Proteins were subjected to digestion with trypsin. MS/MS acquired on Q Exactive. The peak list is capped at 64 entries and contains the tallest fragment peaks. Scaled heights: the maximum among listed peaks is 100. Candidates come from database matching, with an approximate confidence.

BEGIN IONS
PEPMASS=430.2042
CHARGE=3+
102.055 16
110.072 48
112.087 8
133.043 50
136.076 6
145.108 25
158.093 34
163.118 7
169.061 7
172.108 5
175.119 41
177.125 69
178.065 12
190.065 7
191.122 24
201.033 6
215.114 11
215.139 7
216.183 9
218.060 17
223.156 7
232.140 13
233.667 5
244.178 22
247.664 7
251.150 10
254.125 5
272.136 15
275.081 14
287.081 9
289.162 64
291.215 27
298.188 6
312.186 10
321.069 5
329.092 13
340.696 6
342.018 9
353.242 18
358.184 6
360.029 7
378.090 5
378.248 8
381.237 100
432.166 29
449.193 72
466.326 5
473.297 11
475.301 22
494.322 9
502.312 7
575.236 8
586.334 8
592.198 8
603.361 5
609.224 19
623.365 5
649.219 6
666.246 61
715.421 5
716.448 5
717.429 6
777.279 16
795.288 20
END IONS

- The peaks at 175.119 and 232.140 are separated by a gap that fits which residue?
  Gap 57.021: glycine (G), residue mass 57.021.

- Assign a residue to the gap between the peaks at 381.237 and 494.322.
  The gap is 113.085, which matches leucine or isoleucine (L/I), residue mass 113.084.

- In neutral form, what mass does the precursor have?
  1287.591 Da, calculated as (m/z − 1.00728) × 3.

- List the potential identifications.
  [+144.1021]-VHLEGC[+57.0215]C[+57.0215]GGR, almost certain, 99%

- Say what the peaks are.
  y1 175.119, y2 232.140, y3 289.162, y4 449.193, y5 609.224, y6 666.246, y7 795.288, b1 244.178, b2 381.237, b2 2+ 191.122, b3 494.322, b3 2+ 247.664, b4 623.365, b4 2+ 312.186, b5 2+ 340.696, y1-NH3 158.093, y2-NH3 215.114, y3-NH3 272.136, y4-NH3 432.166, y5-NH3 592.198, y6-NH3 649.219, y7-H2O 777.279, a1 216.183, a2 353.242, a3 466.326, int(GC[+57.0215]-CO) 190.065, int(GC[+57.0215]) 218.060, int(HL-CO) 223.156, int(HL) 251.150, int(C[+57.0215]GG) 275.081, int(C[+57.0215]C[+57.0215]) 321.069, int(GC[+57.0215]C[+57.0215]) 378.090, E immonium 102.055, H immonium 110.072, R-NH3 immonium 112.087, C(cam) immonium 133.043, tag ion 145.108

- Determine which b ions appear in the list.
  b1, b2, b3, b4 and b5.

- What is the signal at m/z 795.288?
  m/z 795.288 is labelled y7, which refers to the last 7 residues (EGCCGGR), charge 1+.

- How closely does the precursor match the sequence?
  -2.0 ppm, based on a calculated m/z of 430.2051.

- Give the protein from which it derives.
  Peptidyl-prolyl cis-trans isomerase FKBP5 (Fkbp5, Q64378), residues 170 to 179.